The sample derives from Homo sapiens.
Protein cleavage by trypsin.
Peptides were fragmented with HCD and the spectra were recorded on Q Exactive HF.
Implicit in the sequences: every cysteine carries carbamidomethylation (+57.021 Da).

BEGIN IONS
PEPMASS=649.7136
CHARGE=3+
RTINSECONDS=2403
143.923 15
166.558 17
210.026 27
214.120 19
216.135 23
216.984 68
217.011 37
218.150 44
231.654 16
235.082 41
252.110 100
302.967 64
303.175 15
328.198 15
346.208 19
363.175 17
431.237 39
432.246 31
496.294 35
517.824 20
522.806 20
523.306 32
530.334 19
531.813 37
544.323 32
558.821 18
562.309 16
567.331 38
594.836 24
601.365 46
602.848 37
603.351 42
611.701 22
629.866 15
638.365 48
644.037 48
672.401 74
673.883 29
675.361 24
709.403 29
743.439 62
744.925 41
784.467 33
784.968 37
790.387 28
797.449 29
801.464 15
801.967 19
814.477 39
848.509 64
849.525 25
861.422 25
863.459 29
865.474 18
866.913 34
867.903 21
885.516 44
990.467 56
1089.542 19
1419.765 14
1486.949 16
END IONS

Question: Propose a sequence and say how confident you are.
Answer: NHKLRVDKAAAAAAALQAK, secure

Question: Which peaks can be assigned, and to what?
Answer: {"y2": 218.15, "y3": 346.21, "y5": 530.33, "y6": 601.37, "y7": 672.40, "y8": 743.44, "y9": 814.48, "y10": 885.52, "y16²⁺": 784.47, "y17²⁺": 848.51, "y18³⁺": 611.70, "b2": 252.11, "b7²⁺": 432.25, "b8²⁺": 496.29, "b9²⁺": 531.81, "b10²⁺": 567.33, "b11²⁺": 602.85, "b12²⁺": 638.37, "b13²⁺": 673.88, "b14²⁺": 709.40, "b15²⁺": 744.93, "b16²⁺": 801.46, "y3-H2O": 328.20, "y9-NH3": 797.45, "b2-NH3": 235.08, "b3-NH3": 363.18, "b9-H2O²⁺": 522.81, "b10-NH3²⁺": 558.82, "p-NH3³⁺": 644.04, "internal AAA": 214.12, "b11²⁺ isotope": 603.35, "y16²⁺ isotope": 784.97, "b16²⁺ isotope": 801.97}